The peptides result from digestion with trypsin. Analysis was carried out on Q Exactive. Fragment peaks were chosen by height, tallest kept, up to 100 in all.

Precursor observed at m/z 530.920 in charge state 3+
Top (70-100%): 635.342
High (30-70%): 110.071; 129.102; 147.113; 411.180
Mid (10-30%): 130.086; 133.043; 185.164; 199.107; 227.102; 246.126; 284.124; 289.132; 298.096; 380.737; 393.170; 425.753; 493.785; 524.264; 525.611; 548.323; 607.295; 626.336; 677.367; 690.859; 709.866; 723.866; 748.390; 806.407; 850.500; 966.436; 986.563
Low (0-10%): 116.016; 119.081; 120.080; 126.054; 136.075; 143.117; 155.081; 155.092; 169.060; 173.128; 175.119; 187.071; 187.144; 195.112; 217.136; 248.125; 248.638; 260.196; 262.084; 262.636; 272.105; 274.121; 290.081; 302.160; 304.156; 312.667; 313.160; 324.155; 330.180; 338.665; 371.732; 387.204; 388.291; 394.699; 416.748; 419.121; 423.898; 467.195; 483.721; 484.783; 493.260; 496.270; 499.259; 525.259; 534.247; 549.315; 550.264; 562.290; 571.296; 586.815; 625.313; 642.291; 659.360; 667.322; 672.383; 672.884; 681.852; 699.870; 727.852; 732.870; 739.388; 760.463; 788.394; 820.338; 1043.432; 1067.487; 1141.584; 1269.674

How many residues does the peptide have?
The peptide is 12 residues long.

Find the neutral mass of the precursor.
1589.738 Da, i.e. (m/z − 1.00728) × 3.

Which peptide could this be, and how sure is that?
HC[Carbamidomethyl]LLTC[Carbamidomethyl]EEC[Carbamidomethyl]KIK (99%)

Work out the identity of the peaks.
110.071,H immonium
129.102,y1-H2O
130.086,y1-NH3
133.043,C(cam) immonium
147.113,y1
260.196,y2
262.636,b4 2+
298.096,b2
304.156,b5-H2O 2+
313.160,b5 2+
330.180,y5-H2O 2+
387.204,int(C[Carbamidomethyl]LL)
388.291,y3
393.170,b6 2+
394.699,y6-H2O 2+
411.180,b3
419.121,int(C[Carbamidomethyl]EE)
483.721,y7 2+
496.270,a4
524.264,b4
534.247,y8 2+
548.323,y4
607.295,b5-H2O
625.313,b5
659.360,y5-H2O
677.367,y5
788.394,y6-H2O
806.407,y6
966.436,y7
1043.432,b8
1067.487,y8

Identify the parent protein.
OCIA domain-containing protein 2 (OCIAD2, Q56VL3, Homo sapiens), residues 129 to 140.

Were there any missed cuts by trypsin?
1 missed, following K10.

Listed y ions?
y1, y2, y3, y4, y5, y6, y7 and y8.

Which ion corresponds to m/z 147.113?
mz=147.113; ion=y1; description=the last residue (K), charge 1+